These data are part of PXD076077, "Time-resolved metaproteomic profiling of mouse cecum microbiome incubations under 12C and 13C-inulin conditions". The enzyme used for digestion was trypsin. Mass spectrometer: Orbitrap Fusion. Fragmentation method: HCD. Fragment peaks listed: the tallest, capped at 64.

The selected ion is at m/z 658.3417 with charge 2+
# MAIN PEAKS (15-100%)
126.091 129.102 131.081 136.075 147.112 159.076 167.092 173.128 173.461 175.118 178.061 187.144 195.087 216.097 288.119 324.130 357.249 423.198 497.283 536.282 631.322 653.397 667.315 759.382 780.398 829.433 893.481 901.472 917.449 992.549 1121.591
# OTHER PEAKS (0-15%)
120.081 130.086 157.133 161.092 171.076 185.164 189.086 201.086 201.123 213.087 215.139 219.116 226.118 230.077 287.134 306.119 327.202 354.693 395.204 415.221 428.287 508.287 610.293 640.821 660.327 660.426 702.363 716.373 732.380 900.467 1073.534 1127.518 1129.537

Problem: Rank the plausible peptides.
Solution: GHEVIIGGGTYGR
Conf.: confident
Other possibilities: none

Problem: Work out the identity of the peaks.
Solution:
- y1, 175.118
- y3, 395.204
- y6, 610.293
- y7, 667.315
- y8, 780.398
- y9, 893.481
- y10, 992.549
- y11, 1121.591
- b2, 195.087
- b3, 324.130
- b4, 423.198
- b5, 536.282
- b3-H2O, 306.119
- a2, 167.092
- a5, 508.287
- internal-GT-CO, 131.081
- internal-GT, 159.076
- internal-GGT, 216.097
- Y immonium, 136.075

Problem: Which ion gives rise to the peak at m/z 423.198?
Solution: That's b4 at m/z 423.198, in other words the first 4 residues (GHEV), charge 1+.

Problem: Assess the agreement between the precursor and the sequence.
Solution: Calculated m/z: 658.3413; error: +0.6 ppm.

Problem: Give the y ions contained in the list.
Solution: y1, y3, y6, y7, y8, y9, y10 and y11.